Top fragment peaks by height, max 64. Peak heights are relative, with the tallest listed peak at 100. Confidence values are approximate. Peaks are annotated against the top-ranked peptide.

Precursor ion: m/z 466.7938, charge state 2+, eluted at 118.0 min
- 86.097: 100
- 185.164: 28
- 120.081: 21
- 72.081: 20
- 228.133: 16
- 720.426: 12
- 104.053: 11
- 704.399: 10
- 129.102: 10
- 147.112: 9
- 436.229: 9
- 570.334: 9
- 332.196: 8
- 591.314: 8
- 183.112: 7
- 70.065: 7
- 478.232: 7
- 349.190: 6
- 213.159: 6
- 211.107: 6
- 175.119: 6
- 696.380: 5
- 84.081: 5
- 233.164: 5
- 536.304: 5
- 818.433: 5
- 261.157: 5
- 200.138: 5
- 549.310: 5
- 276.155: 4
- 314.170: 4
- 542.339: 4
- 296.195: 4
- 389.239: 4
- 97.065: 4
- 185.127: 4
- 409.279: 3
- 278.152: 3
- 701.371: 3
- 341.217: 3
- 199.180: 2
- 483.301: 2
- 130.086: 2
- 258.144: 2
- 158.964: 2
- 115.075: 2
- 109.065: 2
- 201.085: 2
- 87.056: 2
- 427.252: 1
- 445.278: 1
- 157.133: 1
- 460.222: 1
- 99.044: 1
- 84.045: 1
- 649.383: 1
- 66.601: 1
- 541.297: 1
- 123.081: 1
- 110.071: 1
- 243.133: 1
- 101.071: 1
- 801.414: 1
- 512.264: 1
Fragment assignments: y1 147.112; y2 276.155; y3 389.239; y4 536.304; y5 649.383; y6 720.426; b2 213.159; y1-H2O 129.102; y1-NH3 130.086; y2-H2O 258.144; a2 185.164; int IA-CO 157.133; int IA 185.127; int LF-CO 233.164; int IE 243.133; int LF 261.157; int ALF 332.196; int IALF 445.278; Imm-V 72.081; Imm-E-H2O 84.045; Imm-K-NH3 84.081; Imm-L/I 86.097; Imm-F 120.081
Plausible peptides: {"VIALFIEK": "99%"}
Mods: none
Error: -1.3 ppm
Bonds covered: 6 of 7
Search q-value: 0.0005
Organism: Saccharomyces cerevisiae
Neutral mass: 931.573 Da
Order not shown by the fragments: V1-I2
Apparently also in the isolation window: LNLLEAMK, 2+, precursor 466.27. Ions: b2 228.133; y2 278.152; b3 341.217; y3 349.190; y4 478.232; y5 591.314; y6 704.399

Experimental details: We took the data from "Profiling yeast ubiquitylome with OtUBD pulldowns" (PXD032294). Sample source (organism): Saccharomyces cerevisiae. Experimental condition: material: whole cell lysate, affinity pulldown eluate; medium: YPD; time: mid-exponential phase. The protein sample was treated with trypsin for digestion. The measurements were made on Q Exactive.